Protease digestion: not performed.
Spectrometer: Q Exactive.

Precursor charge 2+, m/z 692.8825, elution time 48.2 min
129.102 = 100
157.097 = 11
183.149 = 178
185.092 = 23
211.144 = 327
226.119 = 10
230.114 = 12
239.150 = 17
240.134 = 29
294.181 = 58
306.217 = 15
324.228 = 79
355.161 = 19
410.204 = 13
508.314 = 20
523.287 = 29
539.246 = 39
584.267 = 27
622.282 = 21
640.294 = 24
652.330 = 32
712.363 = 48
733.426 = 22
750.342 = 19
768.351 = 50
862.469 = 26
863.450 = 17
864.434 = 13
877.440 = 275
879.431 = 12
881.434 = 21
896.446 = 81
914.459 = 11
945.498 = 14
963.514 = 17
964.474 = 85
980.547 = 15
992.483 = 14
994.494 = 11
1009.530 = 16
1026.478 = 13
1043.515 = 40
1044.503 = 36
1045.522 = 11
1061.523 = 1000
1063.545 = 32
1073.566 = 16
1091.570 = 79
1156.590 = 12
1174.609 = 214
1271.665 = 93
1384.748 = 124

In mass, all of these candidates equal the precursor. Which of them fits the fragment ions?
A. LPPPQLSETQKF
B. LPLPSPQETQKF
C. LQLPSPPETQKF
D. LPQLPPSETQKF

Best fit: B
Matched b and y ions per candidate: 10 for A, 15 for B, 8 for C and 10 for D.

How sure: very strong
Ions assigned: 157.10 internal PS-CO, 183.15 a2, 185.09 internal PS, 211.14 b2, 226.12 internal PQ, 230.11 internal TQ, 294.18 y2, 306.22 b3-H2O, 324.23 b3, 355.16 internal PQE, 410.20 internal PSPQ, 508.31 b5, 523.29 y4, 539.25 internal PSPQE, 584.27 internal PQETQ, 640.29 internal PSPQET, 652.33 y5, 712.36 internal PQETQK, 733.43 b7, 862.47 b8, 877.44 y7, 945.50 b9-H2O, 963.51 b9, 964.47 y8, 1043.52 y9-H2O, 1044.50 y9-NH3, 1061.52 y9, 1073.57 b10-H2O, 1091.57 b10, 1156.59 y10-H2O, 1174.61 y10, 1271.67 y11, 1384.75 precursor